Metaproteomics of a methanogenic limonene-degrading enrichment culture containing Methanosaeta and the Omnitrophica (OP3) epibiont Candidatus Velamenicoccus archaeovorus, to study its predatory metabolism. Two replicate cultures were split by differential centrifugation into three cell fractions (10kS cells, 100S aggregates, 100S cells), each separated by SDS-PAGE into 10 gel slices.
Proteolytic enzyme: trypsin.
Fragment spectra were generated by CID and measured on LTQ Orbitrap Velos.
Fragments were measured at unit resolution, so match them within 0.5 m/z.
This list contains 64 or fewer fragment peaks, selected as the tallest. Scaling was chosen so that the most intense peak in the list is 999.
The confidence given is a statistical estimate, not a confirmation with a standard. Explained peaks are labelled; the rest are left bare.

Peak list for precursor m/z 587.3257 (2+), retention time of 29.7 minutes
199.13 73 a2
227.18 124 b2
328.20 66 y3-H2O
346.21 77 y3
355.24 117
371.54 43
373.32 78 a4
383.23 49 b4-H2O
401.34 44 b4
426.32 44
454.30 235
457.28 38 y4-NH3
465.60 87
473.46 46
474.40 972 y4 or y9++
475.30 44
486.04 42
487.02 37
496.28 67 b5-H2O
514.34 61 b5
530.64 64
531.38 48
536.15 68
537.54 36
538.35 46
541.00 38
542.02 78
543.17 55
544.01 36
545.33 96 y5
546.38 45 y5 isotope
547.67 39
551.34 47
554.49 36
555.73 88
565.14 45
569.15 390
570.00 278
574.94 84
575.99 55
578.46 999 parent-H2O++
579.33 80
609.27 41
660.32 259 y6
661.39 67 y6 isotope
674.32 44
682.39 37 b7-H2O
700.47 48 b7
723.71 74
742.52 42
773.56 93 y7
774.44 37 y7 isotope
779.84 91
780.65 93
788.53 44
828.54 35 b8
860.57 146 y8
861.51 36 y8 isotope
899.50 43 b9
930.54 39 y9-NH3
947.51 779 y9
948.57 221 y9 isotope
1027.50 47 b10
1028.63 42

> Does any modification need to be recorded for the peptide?
No, none.

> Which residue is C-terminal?
Lysine, written K.

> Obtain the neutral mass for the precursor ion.
1172.637 Da, the result of (m/z minus 1.00728) times 2.

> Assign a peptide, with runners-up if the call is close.
LLSSLDAQAQK
Reliability: very strong, 99%